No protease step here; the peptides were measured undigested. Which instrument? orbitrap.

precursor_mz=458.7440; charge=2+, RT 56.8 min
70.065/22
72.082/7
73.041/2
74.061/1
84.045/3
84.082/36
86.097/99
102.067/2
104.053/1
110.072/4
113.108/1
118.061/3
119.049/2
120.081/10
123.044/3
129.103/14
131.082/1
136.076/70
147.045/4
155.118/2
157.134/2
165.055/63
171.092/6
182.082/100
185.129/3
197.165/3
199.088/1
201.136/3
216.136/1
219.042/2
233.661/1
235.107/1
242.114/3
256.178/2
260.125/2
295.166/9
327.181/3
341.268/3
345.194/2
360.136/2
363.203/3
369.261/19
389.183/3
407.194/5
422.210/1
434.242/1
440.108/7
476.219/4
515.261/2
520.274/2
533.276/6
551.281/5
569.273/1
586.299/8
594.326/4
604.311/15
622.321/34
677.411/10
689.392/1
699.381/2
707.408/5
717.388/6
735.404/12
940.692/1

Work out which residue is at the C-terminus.
Tyrosine, i.e. Y.

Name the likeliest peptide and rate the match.
KSFSTALY - very high, 99%

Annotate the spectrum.
74.06 [imm(T)], 84.08 [imm(K-NH3)], 86.10 [imm(L/I)], 120.08 [imm(F)], 136.08 [imm(Y)], 157.13 [int(AL-CO)], 182.08 [y1], 185.13 [int(AL)], 216.14 [b2], 235.11 [int(SF)], 242.11 [int(STA-H2O)], 260.13 [int(STA)], 295.17 [y2], 345.19 [b3-H2O], 363.20 [b3], 407.19 [int(FSTA)], 533.28 [b5-H2O], 551.28 [b5], 594.33 [a6], 604.31 [b6-H2O], 622.32 [b6], 707.41 [a7], 717.39 [b7-H2O], 735.40 [b7]

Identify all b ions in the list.
b2, b3, b5, b6 and b7.

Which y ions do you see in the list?
y1 and y2.

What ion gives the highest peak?
The signal at m/z 182.082 corresponds to y1, namely the last residue (Y), charge 1+.